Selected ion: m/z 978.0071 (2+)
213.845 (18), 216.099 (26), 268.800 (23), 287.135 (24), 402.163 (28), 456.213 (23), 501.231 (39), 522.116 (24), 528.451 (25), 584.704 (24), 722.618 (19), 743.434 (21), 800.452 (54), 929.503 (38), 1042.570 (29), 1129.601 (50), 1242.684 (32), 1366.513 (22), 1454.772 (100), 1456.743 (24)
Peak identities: y6+ 743.434, y7+ +G 800.452, y8+ +E 929.503, y9+ +L 1042.570, y10+ +S 1129.601, y11+ +L 1242.684, y13+ +PD 1454.772, b5+ 501.231, internal TN 216.099, internal TNA 287.135, internal DTNA 402.163
Peptide: VDTNAPDLSLEGPEGK[Lactyl]LK [very low]

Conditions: The sample under study is from Homo sapiens. The sample: strain: HepG2; material: cells; health: hepatoblastoma; genotype: wild type; extract: lysine lactylation peptide enrichment (pan anti-Kla). The protease used was trypsin. Fragmentation by HCD; spectra measured on Q Exactive HF.